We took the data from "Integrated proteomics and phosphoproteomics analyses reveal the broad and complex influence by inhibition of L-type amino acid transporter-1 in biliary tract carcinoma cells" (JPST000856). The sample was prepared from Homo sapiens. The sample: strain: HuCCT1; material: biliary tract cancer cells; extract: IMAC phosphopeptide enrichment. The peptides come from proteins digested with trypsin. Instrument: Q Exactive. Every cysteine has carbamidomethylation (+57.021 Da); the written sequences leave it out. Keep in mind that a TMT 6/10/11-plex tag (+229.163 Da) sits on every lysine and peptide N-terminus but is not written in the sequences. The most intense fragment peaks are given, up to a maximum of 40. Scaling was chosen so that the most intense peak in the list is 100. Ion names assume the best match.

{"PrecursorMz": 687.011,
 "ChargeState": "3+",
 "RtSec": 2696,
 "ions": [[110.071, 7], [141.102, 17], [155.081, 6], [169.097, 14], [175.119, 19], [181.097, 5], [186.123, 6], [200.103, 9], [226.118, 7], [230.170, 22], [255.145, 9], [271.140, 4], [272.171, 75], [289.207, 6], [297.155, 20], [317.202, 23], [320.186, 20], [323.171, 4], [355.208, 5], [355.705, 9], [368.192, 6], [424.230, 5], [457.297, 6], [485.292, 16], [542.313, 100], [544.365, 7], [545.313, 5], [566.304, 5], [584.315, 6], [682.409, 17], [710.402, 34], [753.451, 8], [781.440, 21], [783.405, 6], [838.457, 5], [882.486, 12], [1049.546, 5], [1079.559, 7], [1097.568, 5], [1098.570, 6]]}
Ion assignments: 175.119 y1 +R; 272.171 y2 +P; 317.202 b1 +S; 485.292 b3 +PA; 542.313 b4 +G; 710.402 b6 +PA; 781.440 b7 +A; 882.486 b8 +T; 255.145 y2-NH3; 355.208 y3-H3PO4; 584.315 y6-H3PO4; 783.405 y8-H3PO4; 1079.559 y11-H3PO4; 289.207 a1; 457.297 a3; 682.409 a6; 141.102 internal-PA-CO; 155.081 internal-GP; 169.097 internal-PA; 200.103 internal-AQ; 226.118 internal-PAG; 271.140 internal-AQA; 297.155 internal-PAQ; 323.171 internal-PAGP; 368.192 internal-PAQA; 230.170 cleaved tag
Call: SPAGPAATPAQAQAAST(ph)PR
Reliability: very likely, 95%
Monoisotopic mass: 2058.0098 Da; Bond coverage: 8 of 18; Source protein: Treacle protein (TCOF1, Q13428); Organism: Homo sapiens; Precursor neutral mass: 2058.011 Da; Residues whose order the peaks leave open: P2-A3, P5-A6, P9-T17